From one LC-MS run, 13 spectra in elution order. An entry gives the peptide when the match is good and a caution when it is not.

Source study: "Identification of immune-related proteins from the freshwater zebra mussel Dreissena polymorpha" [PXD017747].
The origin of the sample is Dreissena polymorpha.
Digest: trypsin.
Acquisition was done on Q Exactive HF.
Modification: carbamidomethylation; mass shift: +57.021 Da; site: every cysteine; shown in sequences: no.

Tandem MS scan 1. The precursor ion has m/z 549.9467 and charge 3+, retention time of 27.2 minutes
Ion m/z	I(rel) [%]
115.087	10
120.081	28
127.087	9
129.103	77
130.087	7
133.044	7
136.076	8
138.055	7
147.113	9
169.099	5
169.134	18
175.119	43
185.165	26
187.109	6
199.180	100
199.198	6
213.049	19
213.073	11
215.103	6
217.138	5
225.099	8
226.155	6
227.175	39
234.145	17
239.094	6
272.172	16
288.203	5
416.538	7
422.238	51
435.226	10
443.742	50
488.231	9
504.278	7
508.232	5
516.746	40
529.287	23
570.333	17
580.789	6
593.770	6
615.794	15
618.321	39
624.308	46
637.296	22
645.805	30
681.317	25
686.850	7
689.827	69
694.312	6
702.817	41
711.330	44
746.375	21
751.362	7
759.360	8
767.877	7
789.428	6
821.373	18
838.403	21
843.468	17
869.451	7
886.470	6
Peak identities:
175.119,y1 +R
272.172,y2 +P
751.362,y5 +CYR
838.403,y6 +S
488.231,y7++ +H
516.746,y8++ +G
580.789,y9++ +K
624.308,y10++ +S
416.538,y10+++
689.827,y11++ +M
746.375,y12++ +L
821.373,y6-NH3
508.232,y8-NH3++
615.794,y10-NH3++
681.317,y11-NH3++
129.103,a1
133.044,Imm-C(cam)
136.076,Imm-Y
Candidate: [Carbamyl]-LLMSKGHSCYRPR
Probability correct: 40%
Other contenders: LLMSK[Carbamyl]GHSCYRPR, probability 25%
The doubt is over which residue is modified.

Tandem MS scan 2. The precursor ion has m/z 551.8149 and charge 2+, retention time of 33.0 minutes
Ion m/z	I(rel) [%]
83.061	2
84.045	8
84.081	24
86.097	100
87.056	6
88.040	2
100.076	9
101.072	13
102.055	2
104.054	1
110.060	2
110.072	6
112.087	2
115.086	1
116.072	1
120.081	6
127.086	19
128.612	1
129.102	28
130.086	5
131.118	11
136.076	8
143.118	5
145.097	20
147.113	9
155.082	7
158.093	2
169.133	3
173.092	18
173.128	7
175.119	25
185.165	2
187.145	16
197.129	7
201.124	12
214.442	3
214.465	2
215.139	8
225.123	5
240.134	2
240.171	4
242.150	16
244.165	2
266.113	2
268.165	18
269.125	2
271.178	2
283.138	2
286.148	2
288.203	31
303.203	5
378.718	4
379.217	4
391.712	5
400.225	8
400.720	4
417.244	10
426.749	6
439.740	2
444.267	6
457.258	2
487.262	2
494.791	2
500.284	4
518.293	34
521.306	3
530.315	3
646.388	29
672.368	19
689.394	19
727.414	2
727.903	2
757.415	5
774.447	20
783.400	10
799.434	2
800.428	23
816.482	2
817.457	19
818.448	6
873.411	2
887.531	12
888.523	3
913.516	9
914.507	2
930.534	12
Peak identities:
175.119,y1 +R
288.203,y2 +I
417.244,y3 +E
518.293,y4 +T
689.394,y5 +K[Carbamyl]
817.457,y6 +Q
930.534,y7 +L
173.092,b2 +AT
158.093,y1-NH3
271.178,y2-NH3
500.284,y4-H2O
672.368,y5-NH3
799.434,y6-H2O
800.428,y6-NH3
400.720,y6-NH3++
913.516,y7-NH3
457.258,y7-NH3++
155.082,b2-H2O
268.165,b3-H2O
145.097,a2
187.145,internal TL-CO
197.129,internal TL-H2O
215.139,internal TL
242.150,internal LQ
84.045,Imm-E-H2O
86.097,Imm-L/I
101.072,Imm-Q
102.055,Imm-E
112.087,Imm-R-NH3
Candidate: ATLQK[Carbamyl]TEIR
Probability correct: 90%
Matched intensity: 57%
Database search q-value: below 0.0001

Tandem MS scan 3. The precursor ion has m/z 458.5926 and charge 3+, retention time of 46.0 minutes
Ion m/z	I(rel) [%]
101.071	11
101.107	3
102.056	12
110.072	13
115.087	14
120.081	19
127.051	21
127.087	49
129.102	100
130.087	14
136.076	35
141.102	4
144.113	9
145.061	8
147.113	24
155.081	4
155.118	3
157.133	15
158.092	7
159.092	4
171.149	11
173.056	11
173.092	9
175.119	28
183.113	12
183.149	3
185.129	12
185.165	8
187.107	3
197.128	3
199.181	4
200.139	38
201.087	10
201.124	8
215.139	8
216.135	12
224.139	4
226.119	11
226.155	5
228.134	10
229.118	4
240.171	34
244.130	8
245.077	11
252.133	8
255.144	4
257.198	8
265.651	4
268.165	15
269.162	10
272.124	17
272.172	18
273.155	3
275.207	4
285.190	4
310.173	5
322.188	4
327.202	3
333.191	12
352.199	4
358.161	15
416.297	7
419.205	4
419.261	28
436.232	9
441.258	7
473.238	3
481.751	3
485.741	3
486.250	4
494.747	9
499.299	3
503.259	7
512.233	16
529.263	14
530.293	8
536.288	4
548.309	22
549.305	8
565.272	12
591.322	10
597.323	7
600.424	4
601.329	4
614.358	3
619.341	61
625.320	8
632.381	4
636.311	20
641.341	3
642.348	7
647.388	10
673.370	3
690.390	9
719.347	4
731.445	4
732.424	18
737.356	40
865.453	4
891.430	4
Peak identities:
147.113,y1 +K
275.207,y2 +K
419.261,y4 +GS
548.309,y5 +E
619.341,y6 +A
310.173,y6++
732.424,y7 +I
285.190,b2 +K[Carbamyl]L
529.263,b4 +ED
642.348,b5 +L
129.102,y1-H2O
130.087,y1-NH3
530.293,y5-H2O
265.651,y5-H2O++
601.329,y6-H2O
536.288,y10-H2O++
268.165,b2-NH3
512.233,b4-NH3
625.320,b5-NH3
144.113,a1
257.198,a2
255.144,internal GSK-H2O
273.155,internal GSK
358.161,internal LED
101.107,Imm-K
102.056,Imm-E
Candidate: K[Carbamyl]LEDLIAEGSKK
Probability correct: 85%
Matched intensity: 35%

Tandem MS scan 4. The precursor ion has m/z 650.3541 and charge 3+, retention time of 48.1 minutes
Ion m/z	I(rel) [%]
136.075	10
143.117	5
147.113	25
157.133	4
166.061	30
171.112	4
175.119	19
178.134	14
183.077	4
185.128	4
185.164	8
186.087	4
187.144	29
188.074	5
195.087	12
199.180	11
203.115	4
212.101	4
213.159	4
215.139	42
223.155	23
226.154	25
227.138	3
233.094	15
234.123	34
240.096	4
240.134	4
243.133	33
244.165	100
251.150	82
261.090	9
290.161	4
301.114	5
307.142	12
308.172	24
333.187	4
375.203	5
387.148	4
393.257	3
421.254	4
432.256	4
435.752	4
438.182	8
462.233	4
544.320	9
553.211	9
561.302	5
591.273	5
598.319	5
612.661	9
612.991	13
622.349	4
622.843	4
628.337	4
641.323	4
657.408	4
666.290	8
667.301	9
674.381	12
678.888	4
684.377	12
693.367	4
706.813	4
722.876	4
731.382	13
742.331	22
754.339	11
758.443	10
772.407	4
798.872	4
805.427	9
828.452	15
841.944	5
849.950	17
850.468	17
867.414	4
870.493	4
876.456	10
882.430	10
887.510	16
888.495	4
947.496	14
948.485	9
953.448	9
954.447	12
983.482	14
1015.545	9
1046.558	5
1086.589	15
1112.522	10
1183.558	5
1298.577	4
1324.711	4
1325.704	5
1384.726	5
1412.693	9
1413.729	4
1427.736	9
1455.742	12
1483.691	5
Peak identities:
147.113,y1 +K
244.165,y2 +P
375.203,y3 +M
462.233,y4 +S
1427.736,y12
849.950,y15++ +GIT
612.661,y16+++ +H
251.150,b2 +LH
308.172,b3 +G
421.254,b4 +I
622.349,b11++
678.888,b12++ +L
226.154,y2-H2O
227.138,y2-NH3
290.161,b3-H2O
223.155,a2
393.257,a4
612.991,y16+++ isotope
Candidate: LHGITPARPK[Carbamyl]ELMSMPK
Probability correct: 85%
Matched intensity: 32%
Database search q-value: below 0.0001

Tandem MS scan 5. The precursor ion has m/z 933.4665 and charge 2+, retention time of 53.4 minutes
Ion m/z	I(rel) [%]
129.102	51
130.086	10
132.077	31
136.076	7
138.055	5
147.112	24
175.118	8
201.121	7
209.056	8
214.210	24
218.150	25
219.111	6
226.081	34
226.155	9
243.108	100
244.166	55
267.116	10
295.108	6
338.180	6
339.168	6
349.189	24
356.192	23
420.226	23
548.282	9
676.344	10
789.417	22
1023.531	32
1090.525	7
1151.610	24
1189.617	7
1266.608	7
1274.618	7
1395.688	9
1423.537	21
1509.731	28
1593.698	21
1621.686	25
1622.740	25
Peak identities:
147.112,y1 +K
218.150,y2 +A
349.189,y3 +M
420.226,y4 +A
548.282,y5 +Q
676.344,y6 +Q
789.417,y7 +L
1023.531,y9 +SF
1151.610,y10 +K
1395.688,y12 +ED
1509.731,y13 +N
243.108,b2 +NQ
356.192,b3 +I
129.102,y1-H2O
130.086,y1-NH3
201.121,y2-NH3
226.081,b2-NH3
338.180,b3-H2O
339.168,b3-NH3
Candidate: NQINEDKSFLQQAMAK isolated at M+1
Probability correct: 99%
Matched intensity: 62%
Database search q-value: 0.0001

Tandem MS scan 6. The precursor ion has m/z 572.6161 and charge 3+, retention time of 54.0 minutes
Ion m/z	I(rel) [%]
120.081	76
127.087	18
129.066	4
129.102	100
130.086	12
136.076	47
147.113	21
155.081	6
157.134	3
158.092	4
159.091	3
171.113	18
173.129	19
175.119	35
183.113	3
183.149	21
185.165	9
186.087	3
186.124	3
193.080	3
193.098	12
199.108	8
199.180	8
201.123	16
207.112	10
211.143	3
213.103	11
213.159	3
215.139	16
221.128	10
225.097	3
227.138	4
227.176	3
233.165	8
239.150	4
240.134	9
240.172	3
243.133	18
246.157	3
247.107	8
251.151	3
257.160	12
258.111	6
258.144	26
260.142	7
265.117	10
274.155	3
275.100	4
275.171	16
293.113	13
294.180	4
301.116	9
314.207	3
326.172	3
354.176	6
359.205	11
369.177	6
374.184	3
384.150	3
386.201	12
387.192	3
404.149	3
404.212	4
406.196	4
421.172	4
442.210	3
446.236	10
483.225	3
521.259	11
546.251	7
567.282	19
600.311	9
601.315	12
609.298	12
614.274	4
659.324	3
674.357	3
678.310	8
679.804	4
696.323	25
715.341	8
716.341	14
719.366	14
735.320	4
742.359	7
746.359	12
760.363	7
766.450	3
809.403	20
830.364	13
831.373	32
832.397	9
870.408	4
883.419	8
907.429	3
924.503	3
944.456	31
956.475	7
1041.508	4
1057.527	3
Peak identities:
147.113,y1 +K
275.171,y2 +Q
404.212,y3 +E
567.282,y4 +Y
696.323,y5 +E
809.403,y6 +L
956.475,y7 +F
1057.527,y8 +T
260.142,b2 +MK
359.205,b3 +V
659.324,b6 +N[Deamidated]GQ
760.363,b7 +T
907.429,b8 +F
129.102,y1-H2O
130.086,y1-NH3
257.160,y2-H2O
258.144,y2-NH3
386.201,y3-H2O
387.192,y3-NH3
678.310,y5-H2O
742.359,b7-H2O
301.116,internal N[Deamidated]GQ
406.196,internal LEY
421.172,internal YEQ
120.081,Imm-F
136.076,Imm-Y
Candidate: MKVN[Deamidated]GQTFLEYEQK
Probability correct: 90%
Other contenders: MKVNGQ[Deamidated]TFLEYEQK, probability 5%
The doubt is over which residue is modified.
Matched intensity: 43%

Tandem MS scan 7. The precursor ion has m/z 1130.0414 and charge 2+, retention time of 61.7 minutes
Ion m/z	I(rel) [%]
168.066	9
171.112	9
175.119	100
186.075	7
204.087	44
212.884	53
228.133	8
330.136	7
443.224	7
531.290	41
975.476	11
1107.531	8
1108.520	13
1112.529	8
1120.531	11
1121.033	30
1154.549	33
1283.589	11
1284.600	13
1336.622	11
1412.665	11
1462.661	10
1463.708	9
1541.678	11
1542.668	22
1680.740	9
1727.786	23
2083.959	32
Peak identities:
175.119,y1 +R
531.290,y5
1154.549,y10
1283.589,y11 +E
1541.678,y13 +EE
171.112,b2 +AV
975.476,b8
1336.622,b11 +ETM
1727.786,b14 +YVE
2083.959,b18
330.136,y3-NH3
443.224,y4-NH3
1680.740,y14-NH3
1120.531,p-H2O++
1121.033,p-NH3++
228.133,internal VQ
1284.600,y11 isotope
Candidate: AVVQYREEETMYVEALGDR isolated at M+1
Probability correct: 90%
Matched intensity: 65%
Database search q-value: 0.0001

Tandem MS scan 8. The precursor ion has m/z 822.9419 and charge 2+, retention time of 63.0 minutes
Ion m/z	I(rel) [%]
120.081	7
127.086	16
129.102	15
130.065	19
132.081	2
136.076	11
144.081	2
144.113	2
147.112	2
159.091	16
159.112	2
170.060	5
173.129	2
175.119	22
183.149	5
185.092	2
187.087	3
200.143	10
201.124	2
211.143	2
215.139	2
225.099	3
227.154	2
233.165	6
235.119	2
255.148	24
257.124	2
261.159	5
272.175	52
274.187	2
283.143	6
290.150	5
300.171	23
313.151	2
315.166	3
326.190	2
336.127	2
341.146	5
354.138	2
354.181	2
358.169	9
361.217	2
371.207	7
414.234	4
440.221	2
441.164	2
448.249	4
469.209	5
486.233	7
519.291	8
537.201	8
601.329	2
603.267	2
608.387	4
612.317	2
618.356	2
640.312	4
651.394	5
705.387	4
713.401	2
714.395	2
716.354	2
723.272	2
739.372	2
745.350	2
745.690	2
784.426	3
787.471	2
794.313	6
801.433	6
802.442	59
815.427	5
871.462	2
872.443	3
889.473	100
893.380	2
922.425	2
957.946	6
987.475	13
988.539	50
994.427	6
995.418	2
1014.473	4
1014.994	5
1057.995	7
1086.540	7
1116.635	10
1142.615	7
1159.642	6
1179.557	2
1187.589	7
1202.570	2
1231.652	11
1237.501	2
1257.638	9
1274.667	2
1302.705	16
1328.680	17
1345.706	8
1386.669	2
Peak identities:
175.119,y1 +R
274.187,y2 +V
361.217,y3 +S
448.249,y4 +S
519.291,y5 +A
618.356,y6 +V
705.387,y7 +S
802.442,y8 +P
889.473,y9 +S
988.539,y10 +V
1159.642,y11 +K[Carbamyl]
1274.667,y12 +D
1345.706,y13 +A
300.171,b2 +WL
371.207,b3 +A
486.233,b4 +D
601.329,y6-NH3
784.426,y8-H2O
871.462,y9-H2O
872.443,y9-NH3
1142.615,y11-NH3
1257.638,y12-NH3
1328.680,y13-NH3
640.312,b5-NH3
739.372,b6-NH3
272.175,a2
185.092,internal SP
358.169,internal ADK[Carbamyl]
159.091,Imm-W
Candidate: WLADK[Carbamyl]VSPSVASSVR
Probability correct: 90%
Matched intensity: 55%
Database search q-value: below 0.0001

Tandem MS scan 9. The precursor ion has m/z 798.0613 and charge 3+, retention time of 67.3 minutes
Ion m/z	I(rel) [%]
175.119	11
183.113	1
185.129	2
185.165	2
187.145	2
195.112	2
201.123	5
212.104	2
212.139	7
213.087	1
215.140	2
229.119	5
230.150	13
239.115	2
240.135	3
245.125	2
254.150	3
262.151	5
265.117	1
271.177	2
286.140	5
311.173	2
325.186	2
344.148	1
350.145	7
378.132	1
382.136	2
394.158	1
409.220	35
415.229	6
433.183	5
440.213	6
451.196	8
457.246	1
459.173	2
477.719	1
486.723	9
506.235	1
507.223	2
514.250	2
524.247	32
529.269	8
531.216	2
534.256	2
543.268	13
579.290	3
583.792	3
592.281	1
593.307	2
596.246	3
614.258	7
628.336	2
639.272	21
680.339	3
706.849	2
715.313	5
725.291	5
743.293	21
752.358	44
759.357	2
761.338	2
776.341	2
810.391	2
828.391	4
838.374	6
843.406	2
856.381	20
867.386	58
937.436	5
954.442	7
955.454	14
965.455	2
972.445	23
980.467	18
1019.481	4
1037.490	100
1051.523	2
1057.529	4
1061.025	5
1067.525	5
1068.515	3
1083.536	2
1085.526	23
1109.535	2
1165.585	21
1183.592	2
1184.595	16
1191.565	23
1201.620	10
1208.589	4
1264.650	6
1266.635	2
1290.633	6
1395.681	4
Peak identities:
175.119,y1 +R
262.151,y2 +S
409.220,y3 +F
524.247,y4 +D
639.272,y5 +D
752.358,y6 +I
867.386,y7 +D
980.467,y8 +L
1037.490,y9 +G
1208.589,y10 +K[Carbamyl]
230.150,b2 +TK
579.290,b5 +PDH
680.339,b6 +T
843.406,b7 +Y
972.445,b8 +E
486.723,b8++
1085.526,b9 +I
543.268,b9++
1184.595,b10 +V
1109.535,b19++
245.125,y2-NH3
506.235,y4-H2O
507.223,y4-NH3
1019.481,y9-H2O
1191.565,y10-NH3
1290.633,y11-NH3
212.139,b2-H2O
954.442,b8-H2O
477.719,b8-H2O++
1067.525,b9-H2O
583.792,b10-H2O++
1395.681,b12-NH3
1057.529,a9
201.123,internal LD-CO
213.087,internal PD
229.119,internal LD
239.115,internal HT
265.117,internal TY
271.177,internal VK[Carbamyl]
286.140,internal GLD
344.148,internal DID
350.145,internal PDH
378.132,internal DDF
394.158,internal TYE
451.196,internal PDHT
459.173,internal DIDD
614.258,internal PDHTY
Candidate: TKPDHTYEIVK[Carbamyl]GLDIDDFSR
Probability correct: 90%
Matched intensity: 73%
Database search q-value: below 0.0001

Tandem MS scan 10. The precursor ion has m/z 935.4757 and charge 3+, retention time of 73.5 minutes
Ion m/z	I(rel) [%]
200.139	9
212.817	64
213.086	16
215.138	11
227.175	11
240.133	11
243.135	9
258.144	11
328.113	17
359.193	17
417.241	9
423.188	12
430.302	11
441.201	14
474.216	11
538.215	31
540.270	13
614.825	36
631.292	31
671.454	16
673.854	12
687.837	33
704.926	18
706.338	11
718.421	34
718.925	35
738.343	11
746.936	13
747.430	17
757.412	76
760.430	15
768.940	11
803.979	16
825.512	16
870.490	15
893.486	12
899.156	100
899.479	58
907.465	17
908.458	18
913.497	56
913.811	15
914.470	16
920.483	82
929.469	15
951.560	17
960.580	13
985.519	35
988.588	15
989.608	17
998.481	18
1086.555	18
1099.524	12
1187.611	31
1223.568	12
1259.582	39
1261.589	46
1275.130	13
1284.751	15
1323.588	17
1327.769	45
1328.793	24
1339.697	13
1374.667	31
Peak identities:
430.302,y4
757.412,y7 +PDD
870.490,y8 +L
985.519,y9 +D
1086.555,y10 +T
1187.611,y11 +T
1261.589,b10
631.292,b10++
1374.667,b11 +I
687.837,b11++
200.139,y2-H2O
929.469,p-NH3+++
328.113,internal PDD
441.201,internal DLPD
540.270,internal PDDLV
Candidate: VKFINHDDEYILETTDLPDDLVAK isolated at M+1
Probability correct: 90%
Matched intensity: 26%
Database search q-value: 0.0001

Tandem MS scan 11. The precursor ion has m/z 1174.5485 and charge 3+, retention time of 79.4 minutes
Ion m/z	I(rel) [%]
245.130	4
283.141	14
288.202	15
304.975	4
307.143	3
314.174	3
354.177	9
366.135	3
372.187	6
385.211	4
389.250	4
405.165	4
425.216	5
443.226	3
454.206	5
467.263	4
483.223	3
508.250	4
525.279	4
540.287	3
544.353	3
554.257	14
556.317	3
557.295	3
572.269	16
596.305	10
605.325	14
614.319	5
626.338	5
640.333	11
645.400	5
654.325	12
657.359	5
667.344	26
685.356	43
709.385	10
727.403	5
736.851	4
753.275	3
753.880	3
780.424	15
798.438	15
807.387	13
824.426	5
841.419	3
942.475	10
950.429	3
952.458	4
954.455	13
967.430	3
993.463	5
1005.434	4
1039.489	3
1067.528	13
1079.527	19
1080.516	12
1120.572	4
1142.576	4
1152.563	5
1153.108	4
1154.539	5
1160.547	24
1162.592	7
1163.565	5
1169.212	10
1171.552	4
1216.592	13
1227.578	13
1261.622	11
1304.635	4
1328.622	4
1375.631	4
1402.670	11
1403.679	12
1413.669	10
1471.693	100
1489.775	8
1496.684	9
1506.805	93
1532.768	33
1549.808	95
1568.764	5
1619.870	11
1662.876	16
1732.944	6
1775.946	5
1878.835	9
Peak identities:
288.202,y2 +LR
389.250,y3 +T
605.325,y5 +SE
807.387,y7 +SD
954.455,y8 +F
1067.528,y9 +L
1227.578,y10 +C
1471.693,y12 +PF
1496.684,b13
454.206,b8-NH3++
283.141,internal PNA
Candidate: TDLSKYTDNLNACPNANGVPFCLFSDSETLR isolated at M+2
Probability correct: 75%
Other contenders: TDLSKYTDNLNACPNAN[Deamidated]GVPFCLFSDSETLR isolated at M+1, probability 10%
Either deamidation, or the instrument picked a heavier isotope.

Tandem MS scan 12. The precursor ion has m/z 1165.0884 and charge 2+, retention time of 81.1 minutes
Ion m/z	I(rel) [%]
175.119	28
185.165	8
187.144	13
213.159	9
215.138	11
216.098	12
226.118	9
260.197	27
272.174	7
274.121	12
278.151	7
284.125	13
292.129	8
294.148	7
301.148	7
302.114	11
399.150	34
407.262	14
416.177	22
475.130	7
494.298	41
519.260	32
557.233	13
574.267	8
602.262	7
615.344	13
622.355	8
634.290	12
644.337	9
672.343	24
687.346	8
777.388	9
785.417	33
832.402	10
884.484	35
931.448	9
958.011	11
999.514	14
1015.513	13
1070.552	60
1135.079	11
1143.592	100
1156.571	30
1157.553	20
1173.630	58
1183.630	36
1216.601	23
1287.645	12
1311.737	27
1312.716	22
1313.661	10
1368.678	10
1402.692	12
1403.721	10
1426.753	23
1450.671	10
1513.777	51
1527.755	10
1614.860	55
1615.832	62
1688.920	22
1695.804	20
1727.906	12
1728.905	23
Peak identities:
260.197,y2 +IK
407.262,y3 +F
494.298,y4 +S
622.355,y5 +Q
785.417,y6 +Y
884.484,y7 +V
999.514,y8 +D
1070.552,y9 +A
1183.630,y10 +L
1311.737,y11 +K
1426.753,y12 +D
1513.777,y13 +S
1614.860,y14 +T
1727.906,y15 +L
301.148,b2 +K[Carbamyl]E
416.177,b3 +D
602.262,b4 +W
284.125,b2-NH3
399.150,b3-NH3
1527.755,b13-NH3
1156.571,p-NH3++
187.144,internal LT-CO
215.138,internal LT
216.098,internal QS
292.129,internal YQ
302.114,internal DW
1728.905,y15 isotope
Candidate: K[Carbamyl]EDWLTSDKLADVYQSFIK
Probability correct: 70%
Other contenders: [Carbamyl]-KEDWLTSDKLADVYQSFIK, probability 15%
The doubt is over which residue is modified.

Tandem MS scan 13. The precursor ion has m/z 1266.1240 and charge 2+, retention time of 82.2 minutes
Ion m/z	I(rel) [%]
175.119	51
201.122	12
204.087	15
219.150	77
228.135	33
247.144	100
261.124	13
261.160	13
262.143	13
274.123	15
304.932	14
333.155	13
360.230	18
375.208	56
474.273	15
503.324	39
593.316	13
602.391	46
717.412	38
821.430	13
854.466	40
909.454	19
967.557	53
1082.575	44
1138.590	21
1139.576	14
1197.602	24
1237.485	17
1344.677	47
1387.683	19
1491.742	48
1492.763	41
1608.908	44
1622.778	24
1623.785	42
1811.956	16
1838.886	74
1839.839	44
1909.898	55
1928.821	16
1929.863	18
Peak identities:
262.143,y2 +DK
503.324,y4 +KL
602.391,y5 +V
717.412,y6 +D
854.466,y7 +H
967.557,y8 +L
1082.575,y9 +D
1197.602,y10 +D
1344.677,y11 +F
1491.742,y12 +F
1622.778,y13 +M
1838.886,y15 +SE
1909.898,y16 +A
247.144,b2 +VF
360.230,b3 +L
474.273,b4 +N
1928.821,b16
219.150,a2
228.135,internal LN
261.160,internal FL
333.155,internal NFA
1623.785,y13 isotope
Candidate: VFLNFASEMFFDDLHDVKLDK isolated at M+1
Probability correct: 99%
Matched intensity: 66%
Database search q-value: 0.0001